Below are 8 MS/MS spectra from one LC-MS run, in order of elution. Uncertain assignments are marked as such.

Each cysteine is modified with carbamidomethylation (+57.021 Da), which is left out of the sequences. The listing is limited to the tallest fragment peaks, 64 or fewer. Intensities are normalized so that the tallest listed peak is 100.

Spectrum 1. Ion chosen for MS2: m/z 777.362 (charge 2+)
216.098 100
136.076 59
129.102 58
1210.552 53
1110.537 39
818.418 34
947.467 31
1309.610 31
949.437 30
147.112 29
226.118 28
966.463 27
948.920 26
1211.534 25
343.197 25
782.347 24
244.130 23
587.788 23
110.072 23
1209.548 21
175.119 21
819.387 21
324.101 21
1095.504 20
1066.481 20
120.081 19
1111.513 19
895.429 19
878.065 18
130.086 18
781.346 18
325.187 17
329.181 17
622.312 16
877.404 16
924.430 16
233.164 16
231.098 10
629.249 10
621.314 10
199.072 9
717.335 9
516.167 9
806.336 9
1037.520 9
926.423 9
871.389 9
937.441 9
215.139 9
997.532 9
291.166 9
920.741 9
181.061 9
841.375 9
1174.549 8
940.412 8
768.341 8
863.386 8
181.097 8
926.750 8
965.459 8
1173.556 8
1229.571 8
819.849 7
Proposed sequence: DKVDEAICPWYR as its M+2 isotope [strong]
PTMs: only the fixed ones | Species: Psylliodes chrysocephalus | Order not shown by the fragments: D1-K2, D4-E5, A6-I7, P9-Y11
Interpreted peaks:
* 175.119 = y1 +R
* 621.314 = y4 +PWY
* 781.346 = y5 +C
* 965.459 = y7 +AI
* 1209.548 = y9 +DE
* 244.130 = b2 +DK
* 343.197 = b3 +V
* 877.404 = y6-NH3
* 226.118 = b2-H2O
* 325.187 = b3-H2O
* 136.076 = imm(Y)
* 622.312 = y4 M+1
* 782.347 = y5 M+1
* 966.463 = y7 M+1
* 1210.552 = y9 M+1

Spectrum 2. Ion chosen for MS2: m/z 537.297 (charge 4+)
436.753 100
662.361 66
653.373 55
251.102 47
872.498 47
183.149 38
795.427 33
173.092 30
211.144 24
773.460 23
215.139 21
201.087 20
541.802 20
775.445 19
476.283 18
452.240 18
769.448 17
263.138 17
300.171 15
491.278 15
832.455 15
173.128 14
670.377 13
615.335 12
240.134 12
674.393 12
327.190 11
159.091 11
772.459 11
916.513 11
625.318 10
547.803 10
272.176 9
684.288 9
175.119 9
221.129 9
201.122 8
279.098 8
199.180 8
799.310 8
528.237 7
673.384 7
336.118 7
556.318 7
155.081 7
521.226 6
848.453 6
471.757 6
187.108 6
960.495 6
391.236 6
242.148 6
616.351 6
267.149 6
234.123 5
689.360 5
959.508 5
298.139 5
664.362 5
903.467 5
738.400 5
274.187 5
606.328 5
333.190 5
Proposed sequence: KLIGEEVFFTAEKPPNAVR as its M+1 isotope [very strong]
PTMs: none | Species: Psylliodes chrysocephalus | Order not shown by the fragments: K1-E6, A11-E12, P15-A17
Interpreted peaks:
* 175.119 = y1 +R
* 274.187 = y2 +V
* 556.318 = y5 +PNA
* 653.373 = y6 +P
* 327.190 = y6++
* 391.236 = y7++ +K
* 491.278 = y9++ +AE
* 541.802 = y10++ +T
* 615.335 = y11++ +F
* 738.400 = y13++ +VF
* 670.377 = b6
* 769.448 = b7 +V
* 916.513 = b8 +F
* 795.427 = b14++
* 606.328 = y11-H2O++

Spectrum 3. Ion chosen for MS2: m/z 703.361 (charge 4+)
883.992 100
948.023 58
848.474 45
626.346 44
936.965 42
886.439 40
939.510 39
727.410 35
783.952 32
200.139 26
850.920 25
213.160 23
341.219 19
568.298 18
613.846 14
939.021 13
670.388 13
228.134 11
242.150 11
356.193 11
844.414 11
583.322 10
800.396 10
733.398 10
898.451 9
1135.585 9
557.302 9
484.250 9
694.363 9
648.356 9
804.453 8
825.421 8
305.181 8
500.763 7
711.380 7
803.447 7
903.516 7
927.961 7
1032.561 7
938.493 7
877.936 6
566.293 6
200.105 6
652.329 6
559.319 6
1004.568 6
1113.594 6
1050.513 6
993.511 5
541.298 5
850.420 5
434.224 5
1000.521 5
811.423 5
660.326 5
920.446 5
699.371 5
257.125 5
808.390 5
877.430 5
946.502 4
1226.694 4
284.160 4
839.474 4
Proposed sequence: NIQQVGANLTATSDRETISYTLEGTK [moderate]
Interpreted peaks:
* 305.181 = y3 +GTK
* 434.224 = y4 +E
* 648.356 = y6 +TL
* 811.423 = y7 +Y
* 898.451 = y8 +S
* 699.371 = y12++
* 800.396 = y14++ +SD
* 850.920 = y15++ +T
* 886.439 = y16++ +A
* 936.965 = y17++ +T
* 993.511 = y18++ +L
* 1050.513 = y19++ +N
* 228.134 = b2 +NI
* 356.193 = b3 +Q
* 484.250 = b4 +Q
* 583.322 = b5 +V
* 711.380 = b7 +GA
* 825.421 = b8 +N
* 938.493 = b9 +L
* 877.430 = y16-H2O++
* 877.936 = y16-NH3++
* 927.961 = y17-H2O++
* 566.293 = b5-NH3
* 808.390 = b8-NH3
* 200.139 = a2

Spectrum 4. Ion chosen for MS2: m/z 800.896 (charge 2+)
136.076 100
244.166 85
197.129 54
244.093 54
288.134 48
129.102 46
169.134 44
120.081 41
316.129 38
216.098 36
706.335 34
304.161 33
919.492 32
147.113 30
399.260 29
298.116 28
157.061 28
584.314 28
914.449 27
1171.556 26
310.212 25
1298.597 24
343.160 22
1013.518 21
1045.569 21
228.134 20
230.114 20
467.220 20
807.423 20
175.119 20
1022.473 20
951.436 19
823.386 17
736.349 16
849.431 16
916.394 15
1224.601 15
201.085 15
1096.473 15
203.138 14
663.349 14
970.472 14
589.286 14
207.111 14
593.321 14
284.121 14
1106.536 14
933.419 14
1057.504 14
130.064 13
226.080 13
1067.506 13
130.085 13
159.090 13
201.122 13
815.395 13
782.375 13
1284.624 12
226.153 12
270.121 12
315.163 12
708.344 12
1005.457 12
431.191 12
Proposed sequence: EWLNSYVDYSVPK as its M+1 isotope [strong]
PTMs: none | Species: Psylliodes chrysocephalus | Order not shown by the fragments: E1-W2, Y9-V11
Interpreted peaks:
* 147.113 = y1 +K
* 244.166 = y2 +P
* 593.321 = y5 +YSV
* 708.344 = y6 +D
* 807.423 = y7 +V
* 970.472 = y8 +Y
* 1057.504 = y9 +S
* 1171.556 = y10 +N
* 1284.624 = y11 +L
* 316.129 = b2 +EW
* 129.102 = y1-H2O
* 130.085 = y1-NH3
* 226.153 = y2-H2O
* 298.116 = b2-H2O
* 288.134 = a2
* 315.163 = int(LNS)
* 136.076 = imm(Y)
* 159.090 = imm(W)

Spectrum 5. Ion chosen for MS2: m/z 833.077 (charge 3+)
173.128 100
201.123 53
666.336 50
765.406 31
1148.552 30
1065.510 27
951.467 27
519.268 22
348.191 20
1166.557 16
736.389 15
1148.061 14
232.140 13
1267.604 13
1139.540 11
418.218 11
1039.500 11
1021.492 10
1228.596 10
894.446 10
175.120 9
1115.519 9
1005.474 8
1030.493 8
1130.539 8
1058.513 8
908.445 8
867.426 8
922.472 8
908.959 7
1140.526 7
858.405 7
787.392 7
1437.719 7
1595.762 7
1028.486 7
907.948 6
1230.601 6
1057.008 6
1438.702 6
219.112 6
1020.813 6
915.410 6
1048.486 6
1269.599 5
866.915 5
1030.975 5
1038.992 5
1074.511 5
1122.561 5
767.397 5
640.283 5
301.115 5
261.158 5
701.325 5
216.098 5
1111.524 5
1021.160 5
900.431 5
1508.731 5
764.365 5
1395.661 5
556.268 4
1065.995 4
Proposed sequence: TVFAGWTHSAGLTTNGEVFTWGR as its M+2 isotope [very strong]
PTMs: none | Species: Psylliodes chrysocephalus | Order not shown by the fragments: T1-V2, G5-T7
Interpreted peaks:
* 175.120 = y1 +R
* 232.140 = y2 +G
* 418.218 = y3 +W
* 519.268 = y4 +T
* 666.336 = y5 +F
* 765.406 = y6 +V
* 894.446 = y7 +E
* 951.467 = y8 +G
* 1065.510 = y9 +N
* 1166.557 = y10 +T
* 1267.604 = y11 +T
* 1437.719 = y13 +GL
* 1508.731 = y14 +A
* 1595.762 = y15 +S
* 866.915 = y16++ +H
* 1038.992 = y19++ +GWT
* 1074.511 = y20++ +A
* 1148.061 = y21++ +F
* 201.123 = b2 +TV
* 348.191 = b3 +F
* 900.431 = b8
* 1058.513 = b10 +SA
* 1115.519 = b11 +G
* 1228.596 = b12 +L
* 1039.500 = b20++
* 1048.486 = y9-NH3
* 1148.552 = y10-H2O
* 858.405 = y16-NH3++
* 908.445 = y17-H2O++
* 1065.995 = y20-NH3++
* 1139.540 = y21-NH3++
* 764.365 = b15-NH3++
* 1030.493 = b20-H2O++
* 1030.975 = b20-NH3++
* 173.128 = a2
* 216.098 = int(TN)
* 219.112 = int(FA)
* 301.115 = int(NGE)

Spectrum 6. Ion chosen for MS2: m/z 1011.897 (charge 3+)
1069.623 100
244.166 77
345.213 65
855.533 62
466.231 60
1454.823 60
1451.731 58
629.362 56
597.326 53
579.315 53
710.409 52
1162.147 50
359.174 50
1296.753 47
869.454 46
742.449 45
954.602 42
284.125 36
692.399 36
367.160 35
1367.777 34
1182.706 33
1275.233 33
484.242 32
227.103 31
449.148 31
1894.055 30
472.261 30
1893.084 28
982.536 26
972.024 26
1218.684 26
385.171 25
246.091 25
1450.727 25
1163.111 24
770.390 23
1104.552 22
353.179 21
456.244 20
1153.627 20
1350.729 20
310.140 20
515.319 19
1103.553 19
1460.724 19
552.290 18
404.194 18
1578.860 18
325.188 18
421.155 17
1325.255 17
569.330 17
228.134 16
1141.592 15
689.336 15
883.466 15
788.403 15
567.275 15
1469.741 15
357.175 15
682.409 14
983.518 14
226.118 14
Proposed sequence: GPETVLIGMNKPELVSANLDVLINGLTPK as its M+1 isotope [very strong]
PTMs: none | Species: Psylliodes chrysocephalus | Order not shown by the fragments: G1-E3, G8-K11, P12-V15, G25-L26, P28-K29
Interpreted peaks:
* 244.166 = y2 +PK
* 345.213 = y3 +T
* 515.319 = y5 +GL
* 629.362 = y6 +N
* 742.449 = y7 +I
* 855.533 = y8 +L
* 954.602 = y9 +V
* 1069.623 = y10 +D
* 1182.706 = y11 +L
* 1296.753 = y12 +N
* 1367.777 = y13 +A
* 1454.823 = y14 +S
* 1893.084 = y18
* 1162.147 = y22++
* 1218.684 = y23++ +I
* 1275.233 = y24++ +L
* 284.125 = b3 +GPE
* 385.171 = b4 +T
* 484.242 = b5 +V
* 597.326 = b6 +L
* 710.409 = b7 +I
* 1578.860 = b15
* 982.536 = b19++
* 1153.627 = y22-NH3++
* 367.160 = b4-H2O
* 466.231 = b5-H2O
* 579.315 = b6-H2O
* 692.399 = b7-H2O
* 357.175 = a4
* 456.244 = a5
* 569.330 = a6
* 227.103 = int(PE)
* 228.134 = int(NL)
* 246.091 = int(MN)

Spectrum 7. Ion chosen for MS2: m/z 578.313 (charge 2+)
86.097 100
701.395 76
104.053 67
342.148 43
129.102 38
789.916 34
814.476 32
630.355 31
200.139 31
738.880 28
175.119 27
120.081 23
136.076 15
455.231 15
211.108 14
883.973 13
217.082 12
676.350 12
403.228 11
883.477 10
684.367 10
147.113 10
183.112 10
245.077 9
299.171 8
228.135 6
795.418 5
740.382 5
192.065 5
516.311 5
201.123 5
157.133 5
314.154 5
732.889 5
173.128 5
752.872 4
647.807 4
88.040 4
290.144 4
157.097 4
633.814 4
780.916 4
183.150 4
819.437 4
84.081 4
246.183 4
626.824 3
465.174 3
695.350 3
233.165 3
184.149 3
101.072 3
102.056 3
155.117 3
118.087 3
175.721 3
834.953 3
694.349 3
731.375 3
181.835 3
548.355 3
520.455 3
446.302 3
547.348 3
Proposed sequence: IN[Ammonia-loss]MIANLLDR [moderate]
Interpreted peaks:
* 175.119 = y1 +R
* 290.144 = y2 +D
* 403.228 = y3 +L
* 516.311 = y4 +L
* 630.355 = y5 +N
* 701.395 = y6 +A
* 814.476 = y7 +I
* 211.108 = b2 +IN[Ammonia-loss]
* 342.148 = b3 +M
* 455.231 = b4 +I
* 684.367 = y6-NH3
* 183.112 = a2
* 314.154 = a3
* 200.139 = int(NL-CO)
* 228.135 = int(NL)
* 299.171 = int(IAN)
* 86.097 = imm(L/I)
* 88.040 = imm(D)
* 104.053 = imm(M)

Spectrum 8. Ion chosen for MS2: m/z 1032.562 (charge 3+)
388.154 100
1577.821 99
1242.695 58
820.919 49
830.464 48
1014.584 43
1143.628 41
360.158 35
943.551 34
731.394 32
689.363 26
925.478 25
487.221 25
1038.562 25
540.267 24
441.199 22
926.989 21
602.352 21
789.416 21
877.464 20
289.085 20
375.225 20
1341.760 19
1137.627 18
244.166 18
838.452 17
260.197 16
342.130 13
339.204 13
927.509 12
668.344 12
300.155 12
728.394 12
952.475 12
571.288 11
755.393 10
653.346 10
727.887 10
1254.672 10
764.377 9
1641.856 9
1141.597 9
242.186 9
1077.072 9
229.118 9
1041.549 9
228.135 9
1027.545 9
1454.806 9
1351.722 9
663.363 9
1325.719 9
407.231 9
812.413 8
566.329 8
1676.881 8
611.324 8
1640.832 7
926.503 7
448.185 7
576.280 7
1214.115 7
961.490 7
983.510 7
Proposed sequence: IKFNADPLQNLAEADLVVEAIVENIDIK as its M+1 isotope [very strong]
PTMs: none | Species: Psylliodes chrysocephalus | Order not shown by the fragments: I1-K2, F3-D6, P7-N10, L11-A12, A14-D15, N24-I25, I27-K28
Interpreted peaks:
* 260.197 = y2 +IK
* 375.225 = y3 +D
* 602.352 = y5 +NI
* 731.394 = y6 +E
* 830.464 = y7 +V
* 943.551 = y8 +I
* 1014.584 = y9 +A
* 1143.628 = y10 +E
* 1242.695 = y11 +V
* 1341.760 = y12 +V
* 242.186 = b2 +IK
* 689.363 = b6
* 1141.597 = b10
* 1325.719 = b12 +LA
* 663.363 = b12++
* 727.887 = b13++ +E
* 1640.832 = b15 +AD
* 820.919 = b15++
* 877.464 = b16++ +L
* 926.989 = b17++ +V
* 812.413 = b15-NH3++
* 1351.722 = b25-H2O++
* 228.135 = int(NL)
* 229.118 = int(DL)
* 300.155 = int(ADL)
* 339.204 = int(PLQ)
* 448.185 = int(FNAD)
* 566.329 = int(PLQNL)
* 728.394 = b13++ M+1

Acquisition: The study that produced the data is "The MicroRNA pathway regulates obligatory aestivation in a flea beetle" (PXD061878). This sample is of Psylliodes chrysocephalus origin. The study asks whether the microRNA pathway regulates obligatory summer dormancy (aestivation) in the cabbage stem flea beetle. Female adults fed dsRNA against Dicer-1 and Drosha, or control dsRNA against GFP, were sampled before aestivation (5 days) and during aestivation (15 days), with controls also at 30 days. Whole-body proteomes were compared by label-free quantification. The sample: material: whole body, adult females (pool of 4). Digested with trypsin. Run on Q Exactive, fragmented with HCD.